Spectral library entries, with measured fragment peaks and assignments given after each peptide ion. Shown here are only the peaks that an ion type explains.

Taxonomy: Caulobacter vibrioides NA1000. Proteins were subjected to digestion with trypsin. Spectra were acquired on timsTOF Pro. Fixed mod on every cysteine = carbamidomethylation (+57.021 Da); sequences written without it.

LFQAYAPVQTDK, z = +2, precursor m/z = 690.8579
[1267.617:2] y11
[1120.563:39] y10
[1103.534:16] y10-NH3
[1102.555:46] b10-NH3
[992.501:32] y9
[921.465:60] y8
[903.453:5] y8-H2O
[758.400:56] y7
[694.355:3] b6
[687.366:100] y6
[682.343:2] precursor-NH3²⁺
[681.843:2] precursor-H2O²⁺
[670.338:3] y6-NH3
[669.353:4] y6-H2O
[625.817:4] y11-NH3²⁺
[623.324:7] b5
[606.300:2] b5-NH3
[491.244:14] y4
[474.217:3] y4-NH3
[473.233:12] y4-H2O
[460.252:7] b4
[442.239:3] b4-H2O
[431.223:2] int(YAPV)
[426.233:2] int(PVQT)
[403.193:4] int(AYAP)
[396.223:2] int(APVQ)
[389.214:26] b3
[363.183:3] y3
[347.172:3] int(FQA)
[325.184:3] int(PVQ)
[261.156:6] b2
[233.161:4] a2
Assignment confidence: 99%

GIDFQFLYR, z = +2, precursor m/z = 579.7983
[988.487:99] y7
[873.460:72] y6
[726.392:100] y5
[709.363:12] y5-NH3
[690.325:5] b6-H2O
[598.335:87] y4
[571.296:7] precursor-NH3²⁺
[570.793:5] precursor-H2O²⁺
[561.269:5] b5
[338.180:9] y2
[286.138:12] b3
Assignment confidence: 99%

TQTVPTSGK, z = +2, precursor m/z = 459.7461
[817.440:4] y8
[800.412:5] y8-NH3
[689.381:94] y7
[671.371:6] y7-H2O
[588.334:26] y6
[570.325:2] y6-H2O
[489.265:100] y5
[471.253:17] y5-H2O
[450.741:2] precursor-H2O²⁺
[400.714:4] y8-NH3²⁺
[400.220:4] y8-H2O²⁺
[392.214:5] y4
[374.201:3] y4-H2O
[331.159:11] b3
[313.149:6] b3-H2O
[291.162:8] y3
[245.136:3] y5²⁺
[230.109:13] b2
Assignment confidence: 99%

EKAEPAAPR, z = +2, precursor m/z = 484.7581
[711.377:72] y7
[697.355:3] b7
[693.370:4] y7-H2O
[640.339:29] y6
[608.306:1] b6-H2O
[511.295:100] y5
[494.268:5] y5-NH3
[475.756:5] precursor-H2O²⁺
[458.224:6] b4
[441.194:1] b4-NH3
[440.210:16] b4-H2O
[430.227:2] a4
[420.236:4] y8²⁺
[414.242:8] y4
[397.217:2] y4-NH3
[343.206:2] y3
[329.179:6] b3
[311.167:6] b3-H2O
[240.132:6] b2-H2O
Assignment confidence: 99%

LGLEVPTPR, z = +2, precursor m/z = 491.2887
[868.487:33] y8
[850.479:5] y8-H2O
[698.382:48] y6
[569.340:17] y5
[512.311:12] b5
[470.271:100] y4
[452.259:7] y4-H2O
[413.240:19] b4
[399.220:13] int(GLEV)
Assignment confidence: 99%

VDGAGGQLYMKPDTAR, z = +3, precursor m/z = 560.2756
[1579.754:69] y15
[1561.735:15] y15-H2O
[1464.723:100] y14
[1407.699:21] y13
[1336.663:79] y12
[1279.642:16] y11
[1094.578:9] y9
[981.473:25] y8
[818.416:25] y7
[724.365:3] y14-NH3²⁺
[687.377:15] y6
[611.821:6] y10²⁺
[554.280:6] precursor-H2O³⁺
[547.790:3] y9²⁺
[542.252:3] y5-NH3
[491.250:3] y8²⁺
[462.238:4] y4
[347.199:8] y3
[343.160:5] b4
Assignment confidence: 99%